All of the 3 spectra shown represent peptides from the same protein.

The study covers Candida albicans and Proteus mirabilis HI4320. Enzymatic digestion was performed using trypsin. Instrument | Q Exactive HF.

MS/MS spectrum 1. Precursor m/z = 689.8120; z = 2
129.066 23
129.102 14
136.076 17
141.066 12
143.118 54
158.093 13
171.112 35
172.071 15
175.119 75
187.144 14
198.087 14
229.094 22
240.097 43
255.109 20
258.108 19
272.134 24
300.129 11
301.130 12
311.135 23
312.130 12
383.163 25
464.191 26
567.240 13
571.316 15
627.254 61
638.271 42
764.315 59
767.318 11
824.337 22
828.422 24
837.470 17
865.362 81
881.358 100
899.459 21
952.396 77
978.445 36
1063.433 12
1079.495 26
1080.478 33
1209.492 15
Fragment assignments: Imm-Y (136.076), y1-NH3 (158.093), b3 (172.071), y1 (175.119), b4 (229.094), a5 (272.134), b5 (300.129), b6-H2O (383.163), y3 (464.191), y4 (627.254), y5 (764.315), y6 (865.362), y7 (978.445), y8 (1079.495)
Possible sequences:
  GGGGATLTHYC[Carbamidomethyl]ER	0.99
Apparently also in the isolation window: AVEQAGGEAC[Carbamidomethyl]MTR (2+, m/z 690.31): b2 (171.112), y4 (567.240), y5 (638.271), y6 (767.318), y7 (824.337), y8 (881.358), y9 (952.396), y11 (1209.492)

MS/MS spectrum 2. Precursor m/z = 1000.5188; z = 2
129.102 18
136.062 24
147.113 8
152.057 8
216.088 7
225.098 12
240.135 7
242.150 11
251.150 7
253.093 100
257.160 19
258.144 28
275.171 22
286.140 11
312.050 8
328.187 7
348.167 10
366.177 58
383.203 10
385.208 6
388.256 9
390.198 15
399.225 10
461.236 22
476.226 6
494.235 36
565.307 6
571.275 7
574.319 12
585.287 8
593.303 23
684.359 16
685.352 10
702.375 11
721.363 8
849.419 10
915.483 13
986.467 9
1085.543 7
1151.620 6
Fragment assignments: y1-H2O (129.102), y1 (147.113), a2 (225.098), internal-LQ (242.150), internal-HL (251.150), b2 (253.093), y2-H2O (257.160), y2-NH3 (258.144), y2 (275.171), b3-H2O (348.167), b3 (366.177), y3 (390.198), y4 (461.236), b4-H2O (476.226), b4 (494.235), a5 (565.307), y5 (574.319), b5 (593.303), y6-H2O (684.359), y6-NH3 (685.352), y6 (702.375), b6 (721.363), b7 (849.419), y8 (915.483), b9 (1085.543), y10 (1151.620)
Possible sequences:
  DHLQVQQHVNVQLADQK	0.99

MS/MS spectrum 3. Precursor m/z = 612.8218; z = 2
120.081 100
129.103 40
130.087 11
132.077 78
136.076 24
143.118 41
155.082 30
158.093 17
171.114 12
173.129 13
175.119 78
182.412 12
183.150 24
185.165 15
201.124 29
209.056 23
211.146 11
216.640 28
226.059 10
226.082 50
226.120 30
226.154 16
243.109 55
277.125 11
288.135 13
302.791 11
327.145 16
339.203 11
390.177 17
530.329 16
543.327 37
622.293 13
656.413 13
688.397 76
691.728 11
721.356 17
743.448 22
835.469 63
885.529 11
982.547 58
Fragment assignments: Imm-F (120.081), y1-NH3 (158.093), y1 (175.119), b2-NH3 (226.082), b2 (243.109), b3 (390.177), y4 (530.329), y6 (688.397), y7 (835.469), y8 (982.547)
Possible sequences:
  NQFFGTIIER	0.99

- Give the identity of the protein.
  Molybdenum transport regulatory protein (modR, B4EST5, Proteus mirabilis).

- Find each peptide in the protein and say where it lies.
  GGGGATLTHYCER (72-84), NQFFGTIIER (128-137), DHLQVQQHVNVQLADQK (138-154).

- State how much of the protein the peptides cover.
  Covered residues: 40/263 (15%).